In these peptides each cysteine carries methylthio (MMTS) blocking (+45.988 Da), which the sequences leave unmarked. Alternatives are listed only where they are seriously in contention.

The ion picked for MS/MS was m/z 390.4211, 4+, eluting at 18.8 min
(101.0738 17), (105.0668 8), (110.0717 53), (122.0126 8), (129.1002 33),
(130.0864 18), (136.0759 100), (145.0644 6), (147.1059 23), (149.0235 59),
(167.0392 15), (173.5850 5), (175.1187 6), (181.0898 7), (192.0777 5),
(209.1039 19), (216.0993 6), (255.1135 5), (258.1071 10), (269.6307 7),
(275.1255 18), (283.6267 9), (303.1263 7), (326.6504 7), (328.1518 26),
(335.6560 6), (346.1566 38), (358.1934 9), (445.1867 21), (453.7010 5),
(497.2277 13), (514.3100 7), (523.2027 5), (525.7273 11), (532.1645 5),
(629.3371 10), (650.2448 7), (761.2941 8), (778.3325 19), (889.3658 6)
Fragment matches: 110.0717 Imm-H, 130.0864 y1-NH3, 136.0759 Imm-Y, 173.5850 b3++, 209.1039 b2, 216.0993 internal SQ, 255.1135 b4++, 275.1255 internal HH, 283.6267 b5++, 328.1518 b3-H2O, 445.1867 y7-NH3++, 453.7010 y7++, 514.3100 y4, 525.7273 y9++, 629.3371 y5, 778.3325 y6, 889.3658 y7-NH3
Suggested sequence: AHHYGSQCDRPNK
Chance of being right: 99%
Calculated mass: 1557.6565 Da; Error: -0.8 ppm; Cleavages seen: 8 of 12; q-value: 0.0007; Measured neutral mass: 1557.655 Da; Order not fixed by the main ion series: A1-H2, R10-K13

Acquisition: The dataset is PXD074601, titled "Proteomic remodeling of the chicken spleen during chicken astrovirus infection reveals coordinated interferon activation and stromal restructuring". Biological source: Gallus gallus. The sample: strain: specific-pathogen-free White Leghorn; material: spleen; time: 4 days post-infection. Digestion was done with trypsin. Mass spectrometer: Q Exactive.